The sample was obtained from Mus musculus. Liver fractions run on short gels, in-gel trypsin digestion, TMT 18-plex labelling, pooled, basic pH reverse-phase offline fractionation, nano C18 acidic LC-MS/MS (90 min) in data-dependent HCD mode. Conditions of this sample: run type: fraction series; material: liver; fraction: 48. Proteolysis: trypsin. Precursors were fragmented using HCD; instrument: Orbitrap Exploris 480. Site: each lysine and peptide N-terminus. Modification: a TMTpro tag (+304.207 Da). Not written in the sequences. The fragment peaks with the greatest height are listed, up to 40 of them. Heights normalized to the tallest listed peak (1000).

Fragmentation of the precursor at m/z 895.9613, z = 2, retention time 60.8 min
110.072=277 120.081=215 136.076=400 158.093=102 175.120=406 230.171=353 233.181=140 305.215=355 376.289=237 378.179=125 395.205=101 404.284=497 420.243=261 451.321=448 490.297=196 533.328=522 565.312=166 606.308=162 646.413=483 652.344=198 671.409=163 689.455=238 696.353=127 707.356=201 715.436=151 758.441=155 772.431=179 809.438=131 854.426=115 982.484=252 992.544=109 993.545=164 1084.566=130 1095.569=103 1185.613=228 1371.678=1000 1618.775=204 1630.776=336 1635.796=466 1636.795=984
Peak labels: 175.120 y1 | 395.205 y3 | 565.312 y5 | 696.353 y6 | 809.438 y7 | 1084.566 y9 | 1185.613 y10 | 1371.678 y12 | 420.243 b1 | 606.308 b3 | 707.356 b4 | 854.426 b5 | 982.484 b6 | 1095.569 b7 | 158.093 y1-NH3 | 378.179 y3-NH3 | 120.081 imm. F | 136.076 imm. Y | 305.215 cleaved tag
Ranking:
1. DGETFQLMGLYGR | 99%
Modified residues: only the fixed ones | Formula: C73[13C]7H124N18[15N]2O24S | Calculated mass: 1789.8994 Da | Error: +4.8 ppm | Share of listed intensity explained: 41% | Backbone bonds with an ion: 9 of 12 | Neutral mass: 1789.908 Da